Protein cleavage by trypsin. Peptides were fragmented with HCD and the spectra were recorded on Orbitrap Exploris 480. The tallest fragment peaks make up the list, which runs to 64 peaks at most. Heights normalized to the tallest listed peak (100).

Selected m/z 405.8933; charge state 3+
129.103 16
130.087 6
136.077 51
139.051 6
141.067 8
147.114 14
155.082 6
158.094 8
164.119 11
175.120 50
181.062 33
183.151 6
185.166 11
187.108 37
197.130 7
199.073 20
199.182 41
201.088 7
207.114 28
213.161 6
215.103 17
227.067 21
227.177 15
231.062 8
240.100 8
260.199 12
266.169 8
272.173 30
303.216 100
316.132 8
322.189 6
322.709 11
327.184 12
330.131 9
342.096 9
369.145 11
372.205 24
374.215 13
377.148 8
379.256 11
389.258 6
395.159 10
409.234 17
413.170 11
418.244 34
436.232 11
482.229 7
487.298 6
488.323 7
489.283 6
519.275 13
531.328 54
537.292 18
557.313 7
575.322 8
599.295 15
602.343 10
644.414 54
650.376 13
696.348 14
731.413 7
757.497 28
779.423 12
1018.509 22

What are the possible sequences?
#1 EDDVLLIDKR (prob. 99%)

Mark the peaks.
y(1)-NH3: 158.094
y(1): 175.120
b(2)-H2O: 227.067
y(4)²⁺: 266.169
y(2): 303.216
y(5)²⁺: 322.709
internal-DDV: 330.131
b(3)-H2O: 342.096
y(6)²⁺: 379.256
y(3): 418.244
y(4): 531.328
y(5): 644.414
y(6): 757.497

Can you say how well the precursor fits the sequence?
The theoretical m/z is 405.8908, which gives an error of +6.1 ppm.

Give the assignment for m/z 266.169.
m/z 266.169 is assigned as y(4)²⁺, that is, the last 4 residues (IDKR), charge 2+.

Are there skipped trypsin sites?
1 missed, following K9.